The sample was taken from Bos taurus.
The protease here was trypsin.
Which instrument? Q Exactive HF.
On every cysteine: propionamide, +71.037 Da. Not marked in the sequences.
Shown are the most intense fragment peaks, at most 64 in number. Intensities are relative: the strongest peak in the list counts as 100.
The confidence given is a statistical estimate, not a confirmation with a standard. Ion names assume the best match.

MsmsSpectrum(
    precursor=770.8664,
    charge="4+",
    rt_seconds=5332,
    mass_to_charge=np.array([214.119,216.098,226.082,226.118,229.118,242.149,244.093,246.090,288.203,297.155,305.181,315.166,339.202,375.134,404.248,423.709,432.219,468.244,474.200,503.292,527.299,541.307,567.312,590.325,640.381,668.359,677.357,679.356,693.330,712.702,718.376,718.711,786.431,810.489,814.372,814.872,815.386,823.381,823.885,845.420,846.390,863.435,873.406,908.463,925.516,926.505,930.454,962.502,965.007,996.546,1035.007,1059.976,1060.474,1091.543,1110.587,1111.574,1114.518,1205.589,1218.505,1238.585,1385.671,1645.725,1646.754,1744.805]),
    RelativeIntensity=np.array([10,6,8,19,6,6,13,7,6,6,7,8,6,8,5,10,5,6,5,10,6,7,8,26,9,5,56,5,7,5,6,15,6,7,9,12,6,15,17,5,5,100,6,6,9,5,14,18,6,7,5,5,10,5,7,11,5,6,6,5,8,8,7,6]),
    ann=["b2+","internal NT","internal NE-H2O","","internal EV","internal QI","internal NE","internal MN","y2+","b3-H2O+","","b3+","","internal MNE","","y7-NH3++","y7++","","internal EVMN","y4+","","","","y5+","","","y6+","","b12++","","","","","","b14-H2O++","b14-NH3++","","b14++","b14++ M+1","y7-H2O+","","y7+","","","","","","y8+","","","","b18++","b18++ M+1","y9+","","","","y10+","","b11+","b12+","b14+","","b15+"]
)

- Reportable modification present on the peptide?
  No, none to report.

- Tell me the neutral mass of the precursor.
  Multiplying (m/z − 1.00728) by 4 gives a neutral mass of 3079.436 Da.

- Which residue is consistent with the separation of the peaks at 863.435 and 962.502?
  For a gap of 99.067, the match is valine (V), with residue mass 99.068.

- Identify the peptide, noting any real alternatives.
  VNTLSQELHSEFMEVMNEVWSSSQIR
How sure: 0.99
Likely also present: GVPQIEVTFDIDANGIVHVSAK [z=3] - y3+ 305.18, y4+ 404.25, y5+ 541.31, y11+ 1110.59